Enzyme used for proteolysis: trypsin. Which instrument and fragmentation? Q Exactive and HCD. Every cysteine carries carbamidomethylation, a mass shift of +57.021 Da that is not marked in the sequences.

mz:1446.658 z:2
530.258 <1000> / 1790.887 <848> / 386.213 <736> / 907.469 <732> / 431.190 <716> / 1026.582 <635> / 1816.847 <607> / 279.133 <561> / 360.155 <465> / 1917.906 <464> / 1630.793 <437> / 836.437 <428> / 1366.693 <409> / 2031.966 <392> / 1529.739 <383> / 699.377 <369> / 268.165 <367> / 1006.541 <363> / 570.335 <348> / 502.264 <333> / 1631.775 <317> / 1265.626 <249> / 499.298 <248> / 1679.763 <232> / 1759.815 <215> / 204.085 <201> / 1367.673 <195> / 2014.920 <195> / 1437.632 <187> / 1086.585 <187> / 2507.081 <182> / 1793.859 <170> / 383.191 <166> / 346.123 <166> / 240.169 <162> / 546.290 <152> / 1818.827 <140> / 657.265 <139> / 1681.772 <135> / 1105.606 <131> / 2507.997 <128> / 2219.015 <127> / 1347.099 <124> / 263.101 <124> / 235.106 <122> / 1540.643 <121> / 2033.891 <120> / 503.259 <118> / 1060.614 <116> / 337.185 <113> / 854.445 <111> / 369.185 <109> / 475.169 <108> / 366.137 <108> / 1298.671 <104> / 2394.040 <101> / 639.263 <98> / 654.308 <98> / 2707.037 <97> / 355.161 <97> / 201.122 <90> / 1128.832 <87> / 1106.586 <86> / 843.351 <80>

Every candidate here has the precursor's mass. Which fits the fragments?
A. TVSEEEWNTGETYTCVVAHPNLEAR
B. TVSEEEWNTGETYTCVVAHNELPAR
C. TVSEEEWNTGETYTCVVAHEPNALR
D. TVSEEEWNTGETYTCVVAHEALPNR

Pick D, TVSEEEWNTGETYTCVVAHEALPNR.

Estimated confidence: 99%
Peak labels:
- y3 +PNR, 386.21
- y4 +L, 499.30
- y5 +A, 570.34
- y6 +E, 699.38
- y7 +H, 836.44
- y8 +A, 907.47
- y9 +V, 1006.54
- y10 +V, 1105.61
- y11 +C, 1265.63
- y12 +T, 1366.69
- y13 +Y, 1529.74
- y14 +T, 1630.79
- y15 +E, 1759.82
- y16 +G, 1816.85
- y17 +T, 1917.91
- y18 +N, 2031.97
- b2 +TV, 201.12
- b21, 2394.04
- b22 +L, 2507.08
- y3-NH3, 369.19
- y18-NH3, 2014.92
- b6-H2O, 657.27
- b7-H2O, 843.35
- parent-H2O++, 1437.63
- int. SEE, 346.12
- int. SEEE, 475.17